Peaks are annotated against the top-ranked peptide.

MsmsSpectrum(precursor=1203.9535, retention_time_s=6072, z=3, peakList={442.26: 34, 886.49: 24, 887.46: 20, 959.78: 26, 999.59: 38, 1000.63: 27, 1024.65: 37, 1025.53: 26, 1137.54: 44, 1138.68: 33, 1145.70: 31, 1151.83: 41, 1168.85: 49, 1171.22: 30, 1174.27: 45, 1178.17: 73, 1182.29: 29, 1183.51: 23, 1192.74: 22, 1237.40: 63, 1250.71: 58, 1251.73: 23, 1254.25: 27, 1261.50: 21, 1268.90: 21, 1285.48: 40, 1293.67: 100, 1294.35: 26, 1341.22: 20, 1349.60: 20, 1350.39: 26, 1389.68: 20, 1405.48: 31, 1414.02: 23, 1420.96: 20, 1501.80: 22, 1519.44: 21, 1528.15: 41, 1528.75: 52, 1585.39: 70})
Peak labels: 442.26 (y_4) | 1024.65 (y_9) | 1137.54 (y_10) | 1250.71 (y_11) | 1501.80 (y_13) | 886.49 (b_7) | 999.59 (b_8) | 1349.60 (b_22^2) | 1414.02 (b_23^2) | 1528.15 (b_25^2) | 1171.22 (b_19-18^2) | 1000.63 (b_8 isotope) | 1025.53 (y_9 isotope) | 1138.68 (y_10 isotope) | 1251.73 (y_11 isotope)
Peptide: (+229.16)-ETGANLAIC(+57.02)QWGFDDEANHLLLQNNLPAVR picked at isotope +1
Confidence in the match: about even
Could also be: (+229.16)-ETGAN(+0.98)LAIC(+57.02)QWGFDDEANHLLLQNNLPAVR (less likely); (+229.16)-ETGANLAIC(+57.02)Q(+0.98)WGFDDEANHLLLQNNLPAVR (less likely); (+229.16)-ETGANLAIC(+57.02)QWGFDDEAN(+0.98)HLLLQNNLPAVR (less likely)
Protein: T-complex protein 1 subunit epsilon (CCT5, P48643)
Residues: 294-323

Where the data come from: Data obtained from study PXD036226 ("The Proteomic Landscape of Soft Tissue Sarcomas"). The biological material was derived from Homo sapiens. The sample: material: formalin-fixed paraffin-embedded tumour tissue; clinical group: soft tissue sarcoma; mixed: 10 sarcoma patient samples plus pooled reference; fraction: high-pH fraction 04. Digest: trypsin. The measurements used Orbitrap Fusion Lumos as the mass spectrometer and CID for fragmentation. Fragment masses are of low resolution, good to about 0.5 m/z.